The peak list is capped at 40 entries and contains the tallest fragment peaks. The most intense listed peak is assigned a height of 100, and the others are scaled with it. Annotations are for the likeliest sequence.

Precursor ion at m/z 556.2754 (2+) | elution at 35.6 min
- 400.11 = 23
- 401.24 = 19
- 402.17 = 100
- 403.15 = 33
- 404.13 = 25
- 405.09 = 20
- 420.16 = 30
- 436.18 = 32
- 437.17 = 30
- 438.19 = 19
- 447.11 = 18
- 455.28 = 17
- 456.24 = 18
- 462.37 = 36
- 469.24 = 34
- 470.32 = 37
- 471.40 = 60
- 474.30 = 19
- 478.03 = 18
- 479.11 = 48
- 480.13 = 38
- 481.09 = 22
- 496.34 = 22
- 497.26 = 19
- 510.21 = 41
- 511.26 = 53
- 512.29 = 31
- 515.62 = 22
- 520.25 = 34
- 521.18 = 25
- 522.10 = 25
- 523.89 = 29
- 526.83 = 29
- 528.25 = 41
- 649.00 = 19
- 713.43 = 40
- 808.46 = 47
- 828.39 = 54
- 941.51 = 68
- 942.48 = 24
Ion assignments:
m/z 713.43: y6
m/z 828.39: y7 +D
m/z 941.51: y8 +L
m/z 471.40: y8++
m/z 942.48: y8 iso1
Proposed sequence: VALDSNYAMK
Probability: 90%
Measured neutral mass: 1110.536 Da
Residues the ladder does not order: V1-A2, S5-K10

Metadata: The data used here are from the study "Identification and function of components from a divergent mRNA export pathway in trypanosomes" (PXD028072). The sample analysed here came from Trypanosoma cruzi Dm28c. Conditions of this sample: strain: Dm28c; genotype: wild type. Digestion enzyme: trypsin. Instrument of acquisition: LTQ Orbitrap XL ETD. The fragment scans are low resolution (about ±0.5 m/z).